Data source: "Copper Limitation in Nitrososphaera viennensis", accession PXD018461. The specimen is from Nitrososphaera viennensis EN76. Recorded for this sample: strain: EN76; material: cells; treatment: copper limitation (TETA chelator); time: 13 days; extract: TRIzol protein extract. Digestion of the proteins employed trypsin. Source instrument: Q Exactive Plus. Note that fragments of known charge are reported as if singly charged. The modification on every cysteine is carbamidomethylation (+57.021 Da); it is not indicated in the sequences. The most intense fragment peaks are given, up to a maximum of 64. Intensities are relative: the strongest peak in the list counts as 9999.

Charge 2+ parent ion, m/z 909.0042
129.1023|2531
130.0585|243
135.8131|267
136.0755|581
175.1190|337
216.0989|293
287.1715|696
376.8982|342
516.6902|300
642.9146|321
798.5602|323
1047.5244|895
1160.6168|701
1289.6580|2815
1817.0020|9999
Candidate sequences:
1) KITGKELTELEELSAR (confidence 90%)
Molecular formula: C78H137N21O28
Explained intensity: 75%
Bond coverage: 4 of 15
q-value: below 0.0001
Protein's organism: Nitrososphaera viennensis
Ion assignments: 175.1190 is y1, 287.1715 is int(TGK), 1047.5244 is y9, 1160.6168 is y10, 1289.6580 is y11, 1817.0020 is parent